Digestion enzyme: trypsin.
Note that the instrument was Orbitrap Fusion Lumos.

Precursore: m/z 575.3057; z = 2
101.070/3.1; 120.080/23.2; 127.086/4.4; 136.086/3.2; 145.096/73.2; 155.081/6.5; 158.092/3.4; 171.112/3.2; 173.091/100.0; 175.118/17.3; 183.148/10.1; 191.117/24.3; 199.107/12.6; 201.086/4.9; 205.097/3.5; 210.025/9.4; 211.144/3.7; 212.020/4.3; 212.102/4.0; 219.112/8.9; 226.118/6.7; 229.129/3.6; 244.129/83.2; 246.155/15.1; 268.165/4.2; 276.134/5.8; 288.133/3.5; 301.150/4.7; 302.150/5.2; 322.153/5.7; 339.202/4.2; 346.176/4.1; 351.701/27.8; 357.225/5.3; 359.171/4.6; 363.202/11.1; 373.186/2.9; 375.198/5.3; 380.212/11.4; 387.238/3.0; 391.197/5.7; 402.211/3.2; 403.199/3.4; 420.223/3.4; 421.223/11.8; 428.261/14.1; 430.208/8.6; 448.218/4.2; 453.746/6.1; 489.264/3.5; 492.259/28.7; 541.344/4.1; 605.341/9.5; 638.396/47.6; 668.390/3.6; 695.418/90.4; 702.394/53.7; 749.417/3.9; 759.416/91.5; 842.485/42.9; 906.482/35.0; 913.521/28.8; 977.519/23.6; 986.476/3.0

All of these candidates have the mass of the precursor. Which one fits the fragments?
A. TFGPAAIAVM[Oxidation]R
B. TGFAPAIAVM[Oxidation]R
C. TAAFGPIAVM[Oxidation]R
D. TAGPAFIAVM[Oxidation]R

Final answer: C, TAAFGPIAVM[Oxidation]R. For the b and y ions, the match counts are 6 for A, 5 for B, 17 for C and 8 for D.

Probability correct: 99%
Annotation: 173.09 [b2], 759.42 [y7], 695.42 [y7-CH4SO], 244.13 [b3], 145.10 [a2], 702.39 [y6], 638.40 [y6-CH4SO], 842.49 [y8-CH4SO], 906.48 [y8], 913.52 [y9-CH4SO], 492.26 [y4], 351.70 [y6(2+)], 191.12 [internal-AF-CO], 977.52 [y9], 120.08 [imm F], 175.12 [y1], 428.26 [y4-CH4SO], 421.22 [y3], 380.21 [y7(2+)], 363.20 [a4], 183.15 [internal-PI-CO], 605.34 [y5], 219.11 [internal-AF], 430.21 [b5-H2O], 226.12 [b3-H2O], 155.08 [b2-H2O], 453.75 [y8(2+)], 276.13 [internal-AFG], 322.15 [y2], 391.20 [b4], 357.23 [y3-CH4SO], 302.15 [internal-FGP], 339.20 [internal-GPIA], 448.22 [b5], 268.17 [internal-GPI], 541.34 [y5-CH4SO], 211.14 [internal-PI], 489.26 [y9(2+)], 205.10 [internal-FG], 158.09 [y1-NH3], 420.22 [a5], 171.11 [internal-AV], 373.19 [b4-H2O]